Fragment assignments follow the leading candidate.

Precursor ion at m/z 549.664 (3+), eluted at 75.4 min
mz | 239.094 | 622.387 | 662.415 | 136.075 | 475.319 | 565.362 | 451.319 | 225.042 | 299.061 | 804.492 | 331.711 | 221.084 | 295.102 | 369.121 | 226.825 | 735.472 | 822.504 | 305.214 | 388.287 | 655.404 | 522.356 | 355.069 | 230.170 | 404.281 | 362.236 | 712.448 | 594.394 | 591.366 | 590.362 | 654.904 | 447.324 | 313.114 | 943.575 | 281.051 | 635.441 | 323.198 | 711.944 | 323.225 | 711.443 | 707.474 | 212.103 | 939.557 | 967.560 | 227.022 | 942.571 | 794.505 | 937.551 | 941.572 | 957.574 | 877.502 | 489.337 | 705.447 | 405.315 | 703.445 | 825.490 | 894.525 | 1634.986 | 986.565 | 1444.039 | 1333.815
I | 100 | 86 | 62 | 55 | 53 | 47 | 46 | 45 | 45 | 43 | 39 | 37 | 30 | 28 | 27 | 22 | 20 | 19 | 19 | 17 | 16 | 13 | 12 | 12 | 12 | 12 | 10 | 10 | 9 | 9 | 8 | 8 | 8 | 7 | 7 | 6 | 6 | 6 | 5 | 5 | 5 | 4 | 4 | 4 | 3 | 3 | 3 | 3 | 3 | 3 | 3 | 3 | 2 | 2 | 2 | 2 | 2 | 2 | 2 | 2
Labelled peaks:
451.319  y1 +K(tmtpro)
565.362  y2 +N
662.415  y3 +P
331.711  y3++
362.236  b1 +(tmtpro)-G
475.319  b2 +L
622.387  b3 +F
735.472  b4 +I
822.504  b5 +S
323.198  y3-NH3++
804.492  b5-H2O
967.560  b6-H2O
447.324  a2
594.394  a3
707.474  a4
794.505  a5
212.103  PN internal
136.075  imm(Y)
305.214  intact tag
Candidate sequences:
1) (tmtpro)-GLFISYPNK(tmtpro), probability 0.99
Modified residues: a TMTpro tag on the N-terminus and a TMTpro tag on K9; Formula: C66[13C]14H125N13[15N]4O19; Monoisotopic mass: 1645.9689 Da; Bond coverage: 8 of 8; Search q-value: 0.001; Source protein: NAD-dependent malic enzyme (maeA, Q6MJE4); Location: 124-132; Organism: Bdellovibrio bacteriovorus; Neutral mass: 1645.970 Da; Order taken from the database: none

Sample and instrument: Species sampled: Bdellovibrio bacteriovorus HD100. The sample: strain: HD100 and K-12 MG1655; material: cell pellet; genotype: wild type; medium: Ca/HEPES buffer. Proteolysis was carried out with trypsin. Source instrument: Orbitrap Fusion Lumos.